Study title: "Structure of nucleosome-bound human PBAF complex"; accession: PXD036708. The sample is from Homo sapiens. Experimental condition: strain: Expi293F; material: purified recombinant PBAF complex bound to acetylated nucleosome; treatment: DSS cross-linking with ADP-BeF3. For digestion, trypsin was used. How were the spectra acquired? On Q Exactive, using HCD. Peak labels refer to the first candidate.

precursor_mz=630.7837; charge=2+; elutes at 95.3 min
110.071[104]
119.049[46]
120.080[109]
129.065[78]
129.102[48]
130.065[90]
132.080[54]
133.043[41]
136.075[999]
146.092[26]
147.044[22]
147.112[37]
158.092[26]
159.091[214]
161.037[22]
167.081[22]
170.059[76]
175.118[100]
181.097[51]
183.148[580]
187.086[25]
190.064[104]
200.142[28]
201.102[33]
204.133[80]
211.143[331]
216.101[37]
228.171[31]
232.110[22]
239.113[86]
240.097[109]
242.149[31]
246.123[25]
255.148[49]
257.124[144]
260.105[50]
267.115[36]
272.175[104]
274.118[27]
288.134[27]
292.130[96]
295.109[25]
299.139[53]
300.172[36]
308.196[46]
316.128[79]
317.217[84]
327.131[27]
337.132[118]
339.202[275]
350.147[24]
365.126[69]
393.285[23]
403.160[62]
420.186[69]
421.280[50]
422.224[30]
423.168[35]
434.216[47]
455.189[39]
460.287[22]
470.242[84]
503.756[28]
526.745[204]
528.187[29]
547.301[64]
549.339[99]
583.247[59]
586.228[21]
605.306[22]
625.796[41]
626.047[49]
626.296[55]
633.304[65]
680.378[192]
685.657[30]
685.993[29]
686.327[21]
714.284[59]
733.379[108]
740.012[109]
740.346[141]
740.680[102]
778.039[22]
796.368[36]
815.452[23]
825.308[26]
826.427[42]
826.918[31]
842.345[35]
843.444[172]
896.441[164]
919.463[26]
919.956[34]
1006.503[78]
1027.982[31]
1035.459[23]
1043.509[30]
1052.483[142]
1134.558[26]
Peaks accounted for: [(175.118, "y1 +R"), (434.216, "y3 +MQ"), (547.301, "y4 +L"), (733.379, "y5 +W"), (896.441, "y6 +Y"), (1043.509, "y7 +F"), (365.126, "b2 +[+57.0215]-C[+57.0215]F"), (528.187, "b3 +Y"), (158.092, "y1-NH3"), (190.064, "a1"), (337.132, "a2"), (120.080, "F immonium"), (133.043, "C(cam) immonium"), (136.075, "Y immonium"), (159.091, "W immonium")]
Peptide call: [+57.0215]-C[+57.0215]FYWLMQR
Assignment confidence: fair, 75%
Other possibilities: none in contention